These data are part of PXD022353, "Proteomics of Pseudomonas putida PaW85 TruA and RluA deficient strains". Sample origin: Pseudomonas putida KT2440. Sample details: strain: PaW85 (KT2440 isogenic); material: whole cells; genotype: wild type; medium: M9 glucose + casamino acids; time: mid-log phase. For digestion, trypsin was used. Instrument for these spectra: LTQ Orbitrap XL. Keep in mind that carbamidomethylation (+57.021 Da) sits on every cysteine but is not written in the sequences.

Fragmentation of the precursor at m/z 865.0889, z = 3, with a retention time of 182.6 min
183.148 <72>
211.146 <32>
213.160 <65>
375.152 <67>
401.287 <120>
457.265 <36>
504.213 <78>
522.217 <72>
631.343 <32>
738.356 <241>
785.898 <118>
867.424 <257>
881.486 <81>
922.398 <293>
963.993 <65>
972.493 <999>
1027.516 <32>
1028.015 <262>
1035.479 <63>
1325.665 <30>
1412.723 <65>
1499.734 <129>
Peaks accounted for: y3 = 401.29, y5 = 631.34, y7 = 881.49, y11 = 1325.67, y12 = 1412.72, y13 = 1499.73, y14^2+ = 785.90, y15^2+ = 867.42, y17^2+ = 972.49, b4 = 375.15, b5 = 522.22, y17-NH3^2+ = 963.99, y18-H2O^2+ = 1027.52, y18-NH3^2+ = 1028.02, b5-H2O = 504.21, internal PI-CO = 183.15, internal PI = 211.15
Ranked matches: {"ATDSFQPIYASSSTQQHLDDLLR": 0.99}
Modifications: none; Elemental formula: C112H173N31O40; Calculated monoisotopic mass: 2592.2456 Da; Error: -0.3 ppm; Matched intensity: 78%; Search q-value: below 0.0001; Protein's organism: Pseudomonas putida; Neutral mass: 2592.245 Da; Stretches of unproven order: A1-S4, P7-I8, S13-Q16, H17-L18, L21-R23